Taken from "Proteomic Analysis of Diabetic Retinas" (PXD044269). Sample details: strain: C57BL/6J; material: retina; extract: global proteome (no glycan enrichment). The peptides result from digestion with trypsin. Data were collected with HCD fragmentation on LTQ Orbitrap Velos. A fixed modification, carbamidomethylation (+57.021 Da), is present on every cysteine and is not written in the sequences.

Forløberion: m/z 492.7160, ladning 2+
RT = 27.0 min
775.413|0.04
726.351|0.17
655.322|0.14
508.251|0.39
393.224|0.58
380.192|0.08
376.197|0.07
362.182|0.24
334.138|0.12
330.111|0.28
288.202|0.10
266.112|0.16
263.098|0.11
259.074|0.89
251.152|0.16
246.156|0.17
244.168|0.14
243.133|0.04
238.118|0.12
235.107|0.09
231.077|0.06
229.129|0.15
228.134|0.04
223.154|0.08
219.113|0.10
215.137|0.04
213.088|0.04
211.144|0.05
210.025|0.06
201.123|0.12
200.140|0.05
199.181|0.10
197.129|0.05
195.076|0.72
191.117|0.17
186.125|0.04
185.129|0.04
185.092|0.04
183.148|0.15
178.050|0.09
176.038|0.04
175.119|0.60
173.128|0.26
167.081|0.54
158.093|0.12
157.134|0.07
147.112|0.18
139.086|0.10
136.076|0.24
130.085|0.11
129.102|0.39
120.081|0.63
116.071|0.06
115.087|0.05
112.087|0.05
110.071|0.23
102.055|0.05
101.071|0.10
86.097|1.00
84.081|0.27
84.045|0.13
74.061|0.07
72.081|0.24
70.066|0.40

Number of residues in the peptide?
Length: 8 residues.

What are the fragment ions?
{"175.119": "y1", "246.156": "y2", "393.224": "y3", "508.251": "y4", "655.322": "y5", "726.351": "y6", "259.074": "b2", "330.111": "b3", "158.093": "y1-NH3", "229.129": "y2-NH3", "376.197": "y3-NH3", "195.076": "b2-CH4SO", "266.112": "b3-CH4SO", "84.045": "a1", "231.077": "a2", "334.138": "internal-AFD", "101.071": "Imm-Q", "112.087": "Imm-R-NH3", "120.081": "Imm-F"}

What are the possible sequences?
[-17.0265]-QM[+15.9949]AFDFAR (prob. 99%)